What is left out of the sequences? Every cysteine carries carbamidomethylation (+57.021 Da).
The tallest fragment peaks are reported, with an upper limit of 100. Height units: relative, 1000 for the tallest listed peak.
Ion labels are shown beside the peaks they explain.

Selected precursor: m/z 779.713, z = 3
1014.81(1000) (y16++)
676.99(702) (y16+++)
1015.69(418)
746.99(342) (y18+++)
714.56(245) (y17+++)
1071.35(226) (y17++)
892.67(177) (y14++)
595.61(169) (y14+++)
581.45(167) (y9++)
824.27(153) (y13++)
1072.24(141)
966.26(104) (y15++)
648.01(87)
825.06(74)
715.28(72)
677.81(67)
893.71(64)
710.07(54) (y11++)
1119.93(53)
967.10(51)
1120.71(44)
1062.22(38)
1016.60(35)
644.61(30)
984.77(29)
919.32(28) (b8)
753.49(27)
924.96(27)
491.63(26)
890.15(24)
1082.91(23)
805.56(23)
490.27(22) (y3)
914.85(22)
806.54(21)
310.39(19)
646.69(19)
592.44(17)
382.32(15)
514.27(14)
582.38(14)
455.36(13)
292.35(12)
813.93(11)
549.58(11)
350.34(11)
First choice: VPLPFHVEQEAREGEEWER
How sure: 99%
Molecular formula: C104H153N29O33 | Calculated mass: 2336.1186 Da | Explained intensity: 69% | Cleavages seen: 9 of 18 | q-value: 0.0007 | Protein's organism: Mus musculus | Precursor neutral mass: 2336.117 Da

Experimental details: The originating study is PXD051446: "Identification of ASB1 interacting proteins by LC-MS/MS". Sample origin: Mus musculus. Sample details: material: testis; treatment: anti-ASB1 immunoprecipitation; extract: immunoprecipitate, in-gel tryptic digest. The digest was prepared with trypsin. Instrument of acquisition: LTQ Orbitrap Velos. MS2 resolution: low (0.5 m/z tolerance).